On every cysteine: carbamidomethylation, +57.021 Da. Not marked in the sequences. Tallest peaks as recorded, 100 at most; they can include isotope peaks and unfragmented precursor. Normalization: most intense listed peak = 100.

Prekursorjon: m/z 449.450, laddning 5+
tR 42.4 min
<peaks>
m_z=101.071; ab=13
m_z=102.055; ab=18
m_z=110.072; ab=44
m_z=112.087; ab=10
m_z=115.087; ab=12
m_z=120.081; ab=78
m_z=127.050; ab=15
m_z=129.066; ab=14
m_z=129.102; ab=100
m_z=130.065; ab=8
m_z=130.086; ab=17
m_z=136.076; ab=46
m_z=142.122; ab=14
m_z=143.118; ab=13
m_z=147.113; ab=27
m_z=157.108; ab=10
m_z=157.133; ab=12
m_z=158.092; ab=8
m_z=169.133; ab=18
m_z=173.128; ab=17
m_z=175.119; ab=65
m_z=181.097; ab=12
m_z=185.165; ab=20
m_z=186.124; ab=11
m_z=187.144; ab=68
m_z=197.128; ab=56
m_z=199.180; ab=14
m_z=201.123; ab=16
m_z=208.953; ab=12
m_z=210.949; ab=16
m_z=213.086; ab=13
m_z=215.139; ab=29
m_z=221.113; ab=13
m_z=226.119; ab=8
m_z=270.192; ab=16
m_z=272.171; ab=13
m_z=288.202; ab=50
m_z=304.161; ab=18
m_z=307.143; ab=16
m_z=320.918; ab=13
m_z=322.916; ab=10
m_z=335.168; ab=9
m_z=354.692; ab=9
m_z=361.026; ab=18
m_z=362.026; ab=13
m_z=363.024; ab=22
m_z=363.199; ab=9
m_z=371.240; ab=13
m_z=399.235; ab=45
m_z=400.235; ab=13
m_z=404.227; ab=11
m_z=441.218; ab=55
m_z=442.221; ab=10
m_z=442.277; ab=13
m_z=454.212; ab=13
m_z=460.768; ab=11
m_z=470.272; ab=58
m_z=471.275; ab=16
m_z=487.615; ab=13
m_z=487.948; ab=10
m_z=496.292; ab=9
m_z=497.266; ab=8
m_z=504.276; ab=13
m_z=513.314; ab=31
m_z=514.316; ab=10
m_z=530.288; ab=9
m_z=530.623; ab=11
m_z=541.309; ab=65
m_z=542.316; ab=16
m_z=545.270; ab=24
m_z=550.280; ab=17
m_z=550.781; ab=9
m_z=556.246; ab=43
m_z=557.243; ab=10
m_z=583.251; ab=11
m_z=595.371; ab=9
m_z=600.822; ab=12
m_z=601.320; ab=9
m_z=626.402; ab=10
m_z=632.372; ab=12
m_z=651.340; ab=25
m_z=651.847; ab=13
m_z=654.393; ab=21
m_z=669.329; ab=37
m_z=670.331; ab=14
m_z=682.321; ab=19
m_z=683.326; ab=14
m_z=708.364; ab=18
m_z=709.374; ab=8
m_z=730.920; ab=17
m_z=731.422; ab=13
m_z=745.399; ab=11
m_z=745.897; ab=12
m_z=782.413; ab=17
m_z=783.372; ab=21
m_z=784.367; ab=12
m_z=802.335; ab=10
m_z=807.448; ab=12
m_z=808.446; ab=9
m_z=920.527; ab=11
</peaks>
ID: RLEAALVKRPNPDILDHER with an M+1 precursor, moderate, 80% / RLEAALVKRPN(deam)PDILDHER, very low, 10%
The extra dalton could be deamidation or an isotope peak.
Protein: Serine/arginine repetitive matrix protein 2 (SRRM2, Q9UQ35)
Position in protein: 44-62
Organism: Homo sapiens
Peak assignments (first sequence): 102.055 (immonium E), 110.072 (immonium H), 112.087 (immonium R-NH3), 157.108 (y1-H2O+), 158.092 (y1-NH3+), 175.119 (y1+), 221.113 (y3++), 270.192 (b2+), 304.161 (y2+), 335.168 (y5++), 371.240 (a3+), 399.235 (b3+), 400.235 (b3+ isotope), 441.218 (y3+), 442.221 (y3+ isotope), 442.277 (a4+), 470.272 (b4+), 471.275 (b4+ isotope), 487.615 (b13+++), 487.948 (b13+++ isotope), 497.266 (y12+++), 513.314 (a5+), 514.316 (a5+ isotope), 530.288 (y13+++), 530.623 (y13+++ isotope), 541.309 (b5+), 542.316 (b5+ isotope), 556.246 (y4+), 654.393 (b6+), 669.329 (y5+), 670.331 (y5+ isotope), 730.920 (b13++), 731.422 (b13++ isotope), 745.399 (y12++), 745.897 (y12++ isotope), 782.413 (y6+)

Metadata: Sample from Homo sapiens. Recorded for this sample: material: peripheral blood mononuclear cells; treatment: inflammatory stimulation plus dexamethasone; extract: nuclear proteins; method: Q Exactive LC-MS/MS. Proteolytic enzyme: trypsin. Fragmentation was done with HCD.